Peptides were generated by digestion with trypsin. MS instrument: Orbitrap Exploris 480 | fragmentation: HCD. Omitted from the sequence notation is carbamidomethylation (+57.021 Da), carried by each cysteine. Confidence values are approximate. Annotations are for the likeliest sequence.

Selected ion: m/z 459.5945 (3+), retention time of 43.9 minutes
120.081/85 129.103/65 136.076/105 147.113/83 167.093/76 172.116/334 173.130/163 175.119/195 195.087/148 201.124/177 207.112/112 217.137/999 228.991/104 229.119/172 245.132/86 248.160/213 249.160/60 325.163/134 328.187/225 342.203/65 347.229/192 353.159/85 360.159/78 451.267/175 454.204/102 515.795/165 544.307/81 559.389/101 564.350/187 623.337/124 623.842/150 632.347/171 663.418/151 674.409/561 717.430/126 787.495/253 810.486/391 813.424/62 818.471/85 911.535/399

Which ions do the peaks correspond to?
175.12 [y1] | 451.27 [y3] | 564.35 [y4] | 663.42 [y5] | 810.49 [y6] | 911.54 [y7] | 632.35 [y11²⁺] | 201.12 [b2] | 813.42 [b8] | 515.80 [y8-H2O²⁺] | 544.31 [y9-H2O²⁺] | 623.34 [y11-H2O²⁺] | 173.13 [a2] | 353.16 [int SAGH] | 120.08 [immonium F] | 136.08 [immonium Y] | 623.84 [y11-H2O²⁺ 13C]

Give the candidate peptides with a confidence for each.
ISAGHTFVIYIR (confident, 99%)
Probably co-isolated: MIDLVVTK/2 at m/z 459.77, with 147.11 [y1] | 245.13 [b2] | 248.16 [y2] | 347.23 [y3] | 360.16 [b3] | 674.41 [y6] | 787.50 [y7]